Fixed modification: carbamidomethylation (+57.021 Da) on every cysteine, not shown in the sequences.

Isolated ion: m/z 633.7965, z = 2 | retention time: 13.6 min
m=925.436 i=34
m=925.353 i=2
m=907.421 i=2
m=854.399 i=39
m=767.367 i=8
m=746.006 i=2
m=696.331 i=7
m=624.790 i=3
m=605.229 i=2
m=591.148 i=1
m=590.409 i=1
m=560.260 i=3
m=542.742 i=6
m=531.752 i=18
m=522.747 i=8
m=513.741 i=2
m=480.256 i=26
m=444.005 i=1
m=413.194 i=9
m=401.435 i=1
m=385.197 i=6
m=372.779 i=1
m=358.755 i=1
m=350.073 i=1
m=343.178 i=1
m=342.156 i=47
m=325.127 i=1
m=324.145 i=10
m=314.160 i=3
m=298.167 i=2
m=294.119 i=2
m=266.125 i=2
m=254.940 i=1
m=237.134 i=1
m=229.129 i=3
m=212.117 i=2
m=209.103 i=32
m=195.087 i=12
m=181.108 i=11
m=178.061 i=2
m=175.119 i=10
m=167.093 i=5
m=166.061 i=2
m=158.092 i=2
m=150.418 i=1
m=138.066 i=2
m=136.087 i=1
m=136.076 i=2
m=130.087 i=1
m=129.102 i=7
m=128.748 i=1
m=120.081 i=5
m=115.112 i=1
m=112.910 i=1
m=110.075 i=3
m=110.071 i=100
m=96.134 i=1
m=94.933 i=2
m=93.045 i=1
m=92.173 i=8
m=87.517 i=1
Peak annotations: 175.119 [y1]; 480.256 [y4]; 696.331 [y6]; 767.367 [y7]; 854.399 [y8]; 925.436 [y9]; 531.752 [y10++]; 560.260 [y11++]; 342.156 [b3]; 413.194 [b4]; 158.092 [y1-NH3]; 229.129 [y2-NH3]; 907.421 [y9-H2O]; 522.747 [y10-H2O++]; 324.145 [b3-H2O]; 314.160 [a3]; 385.197 [a4]; 624.790 [precursor-H2O++]; 167.093 [internal GH-CO]; 181.108 [internal HA-CO]; 195.087 [internal GH]; 209.103 [internal HA]; 266.125 [internal GHA]; 110.071 [H immonium]; 120.081 [F immonium]; 136.076 [Y immonium]
Rank 1: FGHASATDYAAR [99%]
Mods: none
Explained intensity: 85%
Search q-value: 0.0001
Organism: Aliivibrio salmonicida

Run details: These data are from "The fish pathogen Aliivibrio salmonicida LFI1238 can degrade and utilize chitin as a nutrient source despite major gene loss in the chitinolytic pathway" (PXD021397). The sample was prepared from Aliivibrio salmonicida LFI1238. Recorded for this sample: strain: LFI1238; medium: minimal medium with 1% beta-chitin as sole carbon source; time: mid-exponential phase. Protease for the digest: trypsin. Acquisition details: instrument Q Exactive, fragmentation HCD.